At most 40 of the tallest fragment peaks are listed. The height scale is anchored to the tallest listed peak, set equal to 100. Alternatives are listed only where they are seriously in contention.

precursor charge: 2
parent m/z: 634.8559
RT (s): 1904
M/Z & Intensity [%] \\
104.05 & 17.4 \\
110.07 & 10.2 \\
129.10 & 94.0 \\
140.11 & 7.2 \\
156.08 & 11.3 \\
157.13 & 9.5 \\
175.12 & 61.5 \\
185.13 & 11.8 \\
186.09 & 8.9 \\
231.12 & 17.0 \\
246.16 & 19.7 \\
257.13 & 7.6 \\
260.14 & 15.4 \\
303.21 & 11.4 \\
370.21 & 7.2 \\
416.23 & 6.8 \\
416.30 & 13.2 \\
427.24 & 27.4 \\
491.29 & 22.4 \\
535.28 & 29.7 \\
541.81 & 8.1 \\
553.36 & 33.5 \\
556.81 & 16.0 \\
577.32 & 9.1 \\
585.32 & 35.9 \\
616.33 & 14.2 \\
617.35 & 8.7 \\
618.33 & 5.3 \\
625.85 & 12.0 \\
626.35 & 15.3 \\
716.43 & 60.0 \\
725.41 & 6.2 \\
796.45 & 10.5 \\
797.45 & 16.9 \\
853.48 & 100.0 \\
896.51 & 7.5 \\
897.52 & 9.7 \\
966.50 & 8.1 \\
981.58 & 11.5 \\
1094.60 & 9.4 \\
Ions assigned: 175.12 (y1 +R); 303.21 (y2 +K); 416.30 (y3 +L); 553.36 (y4 +H); 716.43 (y5 +Y); 853.48 (y6 +H); 427.24 (y6++); 981.58 (y7 +K); 491.29 (y7++); 556.81 (y8++ +M); 585.32 (y9++ +G); 416.23 (b4); 966.50 (b8); 1094.60 (b9 +K); 535.28 (b5-H2O); 129.10 (a2); 260.14 (a3); 625.85 (p-H2O++); 104.05 (Imm-M); 110.07 (Imm-H); 626.35 (p-H2O++ isotope)
Rank 1: VGMKHYHLKR, probability 0.99
Theoretical neutral mass: 1267.6972 Da; Error: +0.1 ppm; Share of listed intensity explained: 76%; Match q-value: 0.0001; Species: Homo sapiens; Precursor neutral mass: 1267.697 Da; Order not shown by the fragments: none

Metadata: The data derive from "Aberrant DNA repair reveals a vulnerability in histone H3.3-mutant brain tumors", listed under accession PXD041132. The biological source of the sample is Homo sapiens. The sample: strain: U2OS; material: cells (histone gel bands from total extract). enzyme=trypsin. Acquisition: HCD on Q Exactive HF.